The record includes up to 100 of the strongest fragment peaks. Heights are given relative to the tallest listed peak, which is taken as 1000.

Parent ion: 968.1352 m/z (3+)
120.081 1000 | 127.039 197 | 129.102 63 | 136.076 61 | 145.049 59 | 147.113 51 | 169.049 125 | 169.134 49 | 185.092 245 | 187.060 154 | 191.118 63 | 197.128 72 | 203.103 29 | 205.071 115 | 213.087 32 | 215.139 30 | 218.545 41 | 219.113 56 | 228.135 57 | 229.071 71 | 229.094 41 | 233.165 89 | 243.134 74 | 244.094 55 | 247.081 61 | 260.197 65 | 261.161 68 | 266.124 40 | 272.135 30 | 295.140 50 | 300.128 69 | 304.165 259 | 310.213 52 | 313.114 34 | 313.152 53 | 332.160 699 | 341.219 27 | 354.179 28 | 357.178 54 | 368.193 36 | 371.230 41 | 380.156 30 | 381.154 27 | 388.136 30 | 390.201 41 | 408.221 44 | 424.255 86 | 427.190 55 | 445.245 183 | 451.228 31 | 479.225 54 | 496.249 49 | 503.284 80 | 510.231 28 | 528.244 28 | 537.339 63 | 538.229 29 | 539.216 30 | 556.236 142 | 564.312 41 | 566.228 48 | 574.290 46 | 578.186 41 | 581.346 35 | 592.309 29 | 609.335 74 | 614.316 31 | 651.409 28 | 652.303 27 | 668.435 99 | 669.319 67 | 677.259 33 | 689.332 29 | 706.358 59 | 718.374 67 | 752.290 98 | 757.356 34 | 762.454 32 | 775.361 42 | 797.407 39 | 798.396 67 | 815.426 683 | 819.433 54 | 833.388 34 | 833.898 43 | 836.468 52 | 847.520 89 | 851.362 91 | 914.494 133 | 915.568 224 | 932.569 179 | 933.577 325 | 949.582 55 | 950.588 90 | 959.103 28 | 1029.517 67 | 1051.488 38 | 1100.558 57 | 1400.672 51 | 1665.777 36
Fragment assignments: y1 +K 147.113; y2 +L 260.197; y4 +NE 503.284; y6 +SQ 718.374; y7 +P 815.426; y7++ 408.221; y8 +V 914.494; y9 +D 1029.517; y10 +A 1100.558; y13 +DNA 1400.672; y15 +HQ 1665.777; y15++ 833.388; b2 +(ac)-AA 185.092; b3 +F 332.160; b4 +L 445.245; b5 +E 574.290; b7 +NS 775.361; y1-H2O 129.102; y3-H2O 371.230; y5-NH3 614.316; y7-H2O 797.407; y7-NH3 798.396; b7-H2O 757.356; a3 304.165; int. VP-CO 169.134; int. AF-CO 191.118; int. VP 197.128; int. LE-CO 215.139; int. AF 219.113; int. FL-CO 233.165; int. LE 243.134; int. EN 244.094; int. FL 261.161; int. HQ 266.124; int. PSQ-H2O 295.140; int. PSQ 313.152; int. LEN 357.178; int. HQD 381.154; int. FLE 390.201; int. PSQN 427.190; int. PSQNE 556.236; int. PSQNEL 669.319; imm F 120.081; imm Y 136.076
Top candidate: (ac)-AAFLENSYSLVHQDNAADVPSQNELK 0.99
Modified residues: acetylation on the N-terminus; Molecular formula: C126H192N34O45; Calculated mass: 2901.3781 Da; Mass error: +2.0 ppm; Measured neutral mass: 2901.384 Da

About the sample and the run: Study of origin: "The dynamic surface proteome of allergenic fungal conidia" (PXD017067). The sample: organism: Alternaria alternata; material: resting conidia. The protease here was trypsin. Instrument for these spectra: Q Exactive.